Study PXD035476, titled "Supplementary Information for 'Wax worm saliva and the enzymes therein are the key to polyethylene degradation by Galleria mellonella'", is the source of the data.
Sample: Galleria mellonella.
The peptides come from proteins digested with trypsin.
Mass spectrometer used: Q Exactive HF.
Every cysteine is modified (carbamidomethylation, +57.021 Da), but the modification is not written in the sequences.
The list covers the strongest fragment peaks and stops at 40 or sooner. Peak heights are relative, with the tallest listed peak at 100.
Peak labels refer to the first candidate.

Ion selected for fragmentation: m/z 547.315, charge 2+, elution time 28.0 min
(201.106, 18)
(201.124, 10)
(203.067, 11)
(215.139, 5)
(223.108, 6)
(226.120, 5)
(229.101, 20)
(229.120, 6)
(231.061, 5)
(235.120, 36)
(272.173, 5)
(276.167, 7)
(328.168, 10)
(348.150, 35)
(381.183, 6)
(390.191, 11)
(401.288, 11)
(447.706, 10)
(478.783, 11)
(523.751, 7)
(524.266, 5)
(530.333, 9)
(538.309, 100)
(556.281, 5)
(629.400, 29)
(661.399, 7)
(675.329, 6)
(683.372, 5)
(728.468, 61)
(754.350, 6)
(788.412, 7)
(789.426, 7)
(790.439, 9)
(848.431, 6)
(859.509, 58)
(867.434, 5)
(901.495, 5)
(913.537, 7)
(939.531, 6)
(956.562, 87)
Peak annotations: 201.106 -> internal PM-CO; 201.124 -> internal VE-CO; 229.101 -> internal PM; 229.120 -> internal VE; 235.120 -> b2; 328.168 -> internal PMV; 348.150 -> b3-H2O; 401.288 -> y3; 478.783 -> y8++; 530.333 -> y4; 538.309 -> parent-H2O++; 556.281 -> internal PMVVE; 629.400 -> y5; 675.329 -> b6-H2O; 728.468 -> y6; 788.412 -> b7-H2O; 859.509 -> y7; 901.495 -> b8-H2O; 939.531 -> y8-NH3; 956.562 -> y8
Match: HPMVVELLR (99%)
Elemental formula: C49H84N14O12S | Calculated monoisotopic mass: 1092.6114 Da | Share of listed intensity explained: 80% | Backbone bonds with an ion: 6 of 8 | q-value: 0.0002 | Protein match: Heat shock protein 83 (LOC113513388, A0ABM3MGJ1) | Neutral mass: 1092.615 Da | Order not fixed by the main ion series: L7-R9